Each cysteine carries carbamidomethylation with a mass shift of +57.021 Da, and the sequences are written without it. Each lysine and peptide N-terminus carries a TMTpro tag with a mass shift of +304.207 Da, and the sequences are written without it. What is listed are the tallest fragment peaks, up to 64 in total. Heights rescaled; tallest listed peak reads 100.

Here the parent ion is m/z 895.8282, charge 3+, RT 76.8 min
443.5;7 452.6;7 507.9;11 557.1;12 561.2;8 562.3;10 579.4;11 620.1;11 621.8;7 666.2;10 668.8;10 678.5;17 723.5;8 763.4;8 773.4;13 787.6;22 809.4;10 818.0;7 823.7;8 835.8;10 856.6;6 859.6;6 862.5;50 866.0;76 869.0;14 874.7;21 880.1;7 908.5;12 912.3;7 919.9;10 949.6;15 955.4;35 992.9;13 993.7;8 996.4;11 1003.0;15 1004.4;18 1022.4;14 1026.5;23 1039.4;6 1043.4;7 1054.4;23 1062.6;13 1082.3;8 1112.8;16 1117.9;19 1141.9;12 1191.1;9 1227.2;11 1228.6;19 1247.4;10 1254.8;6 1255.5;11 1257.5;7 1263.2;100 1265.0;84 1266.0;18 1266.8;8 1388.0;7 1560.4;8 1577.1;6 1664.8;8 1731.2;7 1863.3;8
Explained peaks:
| m/z | ion |
|---|---|
| 557.1 | y7²⁺ |
| 562.3 | b3-H2O or y2-NH3 |
| 579.4 | y2 |
| 621.8 | y8²⁺ |
| 678.5 | y3 |
| 787.6 | b9²⁺ |
| 862.5 | y5 |
| 866.0 | y10²⁺ |
| 869.0 | b10²⁺ |
| 949.6 | y6 |
| 955.4 | b6 |
| 1054.4 | b14²⁺ |
| 1082.3 | y14²⁺ |
| 1112.8 | y7 |
| 1117.9 | y15²⁺ or b15²⁺ |
| 1388.0 | b7 |
| 1731.2 | y10 |
Possible sequences:
1) FAGPYDKGEYSPSVQK (99%)
PTMs: only the fixed ones | Chemical formula: C105[13C]21H192N22[15N]6O35 | Explained intensity: 35% | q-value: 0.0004 | Source protein: Uricase (Uox, P25688) | Organism: Mus musculus | Observed mass: 2684.463 Da | Order taken from the database: F1-A2, G3-D6, P12-S13, Q15-K16

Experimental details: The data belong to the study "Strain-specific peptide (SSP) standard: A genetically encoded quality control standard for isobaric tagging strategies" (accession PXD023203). Species sampled: Mus musculus. Sample conditions: material: liver; mixed channels: liver from 8 mouse strains (129S1/SvImJ, A/J, C57BL/6J, CAST/EiJ, NOD/ShiLtJ, NZO/HlLtJ, PWK/PhJ, WSB/EiJ). Digestion: trypsin. Instrument used: Orbitrap Eclipse. Fragmentation used: CID. Fragment m/z values are accurate only to about 0.5.